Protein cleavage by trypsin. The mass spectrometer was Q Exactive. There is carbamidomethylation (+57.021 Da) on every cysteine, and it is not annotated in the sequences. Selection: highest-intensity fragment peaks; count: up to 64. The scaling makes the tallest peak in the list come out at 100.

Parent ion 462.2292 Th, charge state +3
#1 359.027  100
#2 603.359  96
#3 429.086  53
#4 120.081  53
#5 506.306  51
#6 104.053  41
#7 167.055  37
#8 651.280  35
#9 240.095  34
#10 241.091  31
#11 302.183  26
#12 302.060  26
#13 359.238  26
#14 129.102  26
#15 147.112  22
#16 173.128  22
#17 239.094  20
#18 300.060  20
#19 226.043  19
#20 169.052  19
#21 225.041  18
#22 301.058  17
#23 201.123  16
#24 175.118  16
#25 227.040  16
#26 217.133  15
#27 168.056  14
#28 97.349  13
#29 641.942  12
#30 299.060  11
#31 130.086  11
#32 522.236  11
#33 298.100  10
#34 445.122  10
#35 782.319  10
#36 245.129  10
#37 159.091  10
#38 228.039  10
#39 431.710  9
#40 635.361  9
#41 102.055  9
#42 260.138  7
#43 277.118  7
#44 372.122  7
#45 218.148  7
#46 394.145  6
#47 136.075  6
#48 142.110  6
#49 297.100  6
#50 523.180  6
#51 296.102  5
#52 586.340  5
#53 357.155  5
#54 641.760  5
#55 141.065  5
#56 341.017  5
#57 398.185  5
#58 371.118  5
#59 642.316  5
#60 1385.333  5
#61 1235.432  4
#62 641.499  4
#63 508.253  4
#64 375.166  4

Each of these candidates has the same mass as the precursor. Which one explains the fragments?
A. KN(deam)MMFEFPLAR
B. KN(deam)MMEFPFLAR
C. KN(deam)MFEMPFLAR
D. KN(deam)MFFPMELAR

Answer: C
Counting the matched b and y ions gives 6 for A, 7 for B, 9 for C and 4 for D.

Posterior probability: 98%
Assignments:
| m/z | ion |
|---|---|
| 603.359 | y5+ |
| 120.081 | immonium F |
| 506.306 | y4+ |
| 104.053 | immonium M |
| 651.280 | b5+ |
| 302.183 | y5++ |
| 359.238 | y3+ |
| 175.118 | y1+ |
| 522.236 | b4+ |
| 782.319 | b6+ |
| 102.055 | immonium E |
| 523.180 | internal N(deam)MFE |
| 357.155 | b3-H2O+ |
| 375.166 | b3+ |